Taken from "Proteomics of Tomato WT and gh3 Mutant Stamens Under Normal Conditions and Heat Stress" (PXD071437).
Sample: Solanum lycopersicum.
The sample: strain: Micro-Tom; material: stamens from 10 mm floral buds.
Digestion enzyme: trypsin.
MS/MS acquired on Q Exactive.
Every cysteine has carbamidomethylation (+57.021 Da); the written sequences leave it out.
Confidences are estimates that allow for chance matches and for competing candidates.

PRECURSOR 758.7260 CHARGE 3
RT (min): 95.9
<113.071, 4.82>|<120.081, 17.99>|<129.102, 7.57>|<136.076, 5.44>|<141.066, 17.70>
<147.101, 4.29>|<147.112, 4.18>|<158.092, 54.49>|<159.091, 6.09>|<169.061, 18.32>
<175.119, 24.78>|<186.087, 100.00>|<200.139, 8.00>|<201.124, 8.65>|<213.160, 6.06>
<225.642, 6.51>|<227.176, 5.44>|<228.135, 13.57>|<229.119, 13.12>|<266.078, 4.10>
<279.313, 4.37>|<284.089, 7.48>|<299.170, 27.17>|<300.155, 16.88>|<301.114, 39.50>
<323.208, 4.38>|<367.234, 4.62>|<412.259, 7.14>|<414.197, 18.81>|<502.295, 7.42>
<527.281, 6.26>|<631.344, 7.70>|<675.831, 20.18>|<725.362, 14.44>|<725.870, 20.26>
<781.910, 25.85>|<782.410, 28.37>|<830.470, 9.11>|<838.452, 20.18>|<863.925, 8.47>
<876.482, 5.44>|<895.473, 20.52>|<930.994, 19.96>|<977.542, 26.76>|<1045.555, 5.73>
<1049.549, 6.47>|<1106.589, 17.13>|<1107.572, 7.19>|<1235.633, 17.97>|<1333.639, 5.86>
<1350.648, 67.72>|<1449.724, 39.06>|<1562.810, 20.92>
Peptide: NADLANLLVDEEFAKEVVER [high]
Chemical formula: C99H160N26O35 | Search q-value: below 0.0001 | Taxon: Solanum lycopersicum | Neutral mass: 2273.156 Da
Peak identities: immonium F 120.081; a2 158.092; b2-NH3 169.061; y1 175.119; b2 186.087; internal-AK 200.139; internal-DL-CO 201.124; internal-LV 213.160; internal-LL 227.176; internal-NL 228.135; internal-DL 229.119; b3-NH3 284.089; internal-LAN 299.170; internal-ADL 300.155; b3 301.114; internal-LANL 412.259; b4 414.197; y4 502.295; y5 631.344; y11^2 675.831; y12^2 725.362; y13^2 781.910; y13^2 13C 782.410; y7 830.470; y14^2 838.452; y15^2 895.473; y16^2 930.994; y8 977.542; y9 1106.589; y10 1235.633; y11-NH3 1333.639; y11 1350.648; y12 1449.724; y13 1562.810